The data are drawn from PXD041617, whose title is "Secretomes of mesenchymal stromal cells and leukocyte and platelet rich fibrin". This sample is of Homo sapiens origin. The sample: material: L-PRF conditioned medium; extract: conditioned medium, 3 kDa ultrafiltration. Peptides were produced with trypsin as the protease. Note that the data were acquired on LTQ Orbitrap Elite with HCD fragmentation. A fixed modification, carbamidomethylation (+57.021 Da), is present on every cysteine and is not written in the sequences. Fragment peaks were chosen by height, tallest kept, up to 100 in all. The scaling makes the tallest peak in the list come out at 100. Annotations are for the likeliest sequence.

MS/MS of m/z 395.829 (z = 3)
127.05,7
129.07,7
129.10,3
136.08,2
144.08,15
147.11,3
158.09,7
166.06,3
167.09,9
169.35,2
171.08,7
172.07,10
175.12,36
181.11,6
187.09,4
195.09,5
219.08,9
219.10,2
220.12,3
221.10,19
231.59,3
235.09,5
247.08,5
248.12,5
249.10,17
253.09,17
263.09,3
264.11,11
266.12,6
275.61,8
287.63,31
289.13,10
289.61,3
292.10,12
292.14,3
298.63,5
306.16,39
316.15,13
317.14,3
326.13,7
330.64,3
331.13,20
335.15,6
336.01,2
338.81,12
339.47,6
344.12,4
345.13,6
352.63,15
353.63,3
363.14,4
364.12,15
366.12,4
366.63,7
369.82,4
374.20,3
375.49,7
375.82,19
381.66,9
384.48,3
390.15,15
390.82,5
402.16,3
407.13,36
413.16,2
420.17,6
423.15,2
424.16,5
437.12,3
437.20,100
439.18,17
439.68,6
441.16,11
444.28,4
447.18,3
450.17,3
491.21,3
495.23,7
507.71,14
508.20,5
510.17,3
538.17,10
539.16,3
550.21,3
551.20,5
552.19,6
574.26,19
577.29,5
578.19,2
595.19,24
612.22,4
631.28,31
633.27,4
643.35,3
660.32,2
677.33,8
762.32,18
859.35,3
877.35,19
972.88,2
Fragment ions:
y1 +R: 175.12
y2 +M: 306.16
y3 +M: 437.20
y3^2: 219.10
y4 +H: 574.26
y4^2: 287.63
y5 +G: 631.28
y5^2: 316.15
y6 +M: 762.32
y6^2: 381.66
y7 +D: 877.35
y7^2: 439.18
y8^2 +H: 507.71
y8^3: 338.81
b1 +(carb)-Q: 172.07
b3 +HD: 424.16
b5 +MG: 612.22
y1-17: 158.09
y2-17: 289.13
y3-17: 420.17
b2-17: 292.10
b3-17: 407.13
b4-17: 538.17
b5-17: 595.19
b6-17^2: 366.63
a1: 144.08
precursor-17^3: 390.15
GH-28 internal: 167.09
GH internal: 195.09
MM-28 internal: 235.09
HD internal: 253.09
MM internal: 263.09
MGH internal: 326.13
HDMG internal: 441.16
Candidate: (carb)-QHDMGHMMR [fair]
Neutral mass: 1184.465 Da